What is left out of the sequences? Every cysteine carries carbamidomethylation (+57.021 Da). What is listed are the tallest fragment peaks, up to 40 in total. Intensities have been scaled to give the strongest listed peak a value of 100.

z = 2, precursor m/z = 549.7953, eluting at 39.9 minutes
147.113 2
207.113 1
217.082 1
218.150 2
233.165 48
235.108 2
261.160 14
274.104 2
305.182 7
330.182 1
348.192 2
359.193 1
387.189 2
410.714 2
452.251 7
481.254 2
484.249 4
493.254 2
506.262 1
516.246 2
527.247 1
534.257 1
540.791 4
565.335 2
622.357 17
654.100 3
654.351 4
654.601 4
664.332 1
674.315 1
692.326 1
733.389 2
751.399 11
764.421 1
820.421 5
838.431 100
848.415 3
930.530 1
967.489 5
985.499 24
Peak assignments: 147.11 = y_1; 207.11 = internal-FS-CO; 217.08 = internal-SE; 218.15 = y_2; 233.17 = a_2; 235.11 = internal-FS; 261.16 = b_2; 274.10 = internal-SEG; 305.18 = y_3; 330.18 = b_3-H2O; 348.19 = b_3; 387.19 = internal-SEGL; 410.71 = y_8-H2O++; 452.25 = y_4; 484.25 = y_9-H2O++; 493.25 = y_9++; 506.26 = a_5; 516.25 = b_5-H2O; 534.26 = b_5; 540.79 = prec-H2O++; 565.34 = y_5; 622.36 = y_6; 733.39 = y_7-H2O; 751.40 = y_7; 820.42 = y_8-H2O; 838.43 = y_8; 967.49 = y_9-H2O; 985.50 = y_9
Candidate: LFSEGLFSAK, probability 0.99
Calculated monoisotopic mass: 1097.5757 Da; Error: +0.3 ppm; Bond coverage: 9 of 9; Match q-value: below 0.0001; Observed mass: 1097.576 Da; Stretches of unproven order: none

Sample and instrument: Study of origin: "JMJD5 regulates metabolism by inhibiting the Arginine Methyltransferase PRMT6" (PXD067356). Organisms in this study: Homo sapiens and Mus musculus. Conditions of this sample: genotype: JMJD5 catalytically dead mutant. Cleaved with trypsin. The measurements used Orbitrap Fusion Lumos as the mass spectrometer and HCD for fragmentation.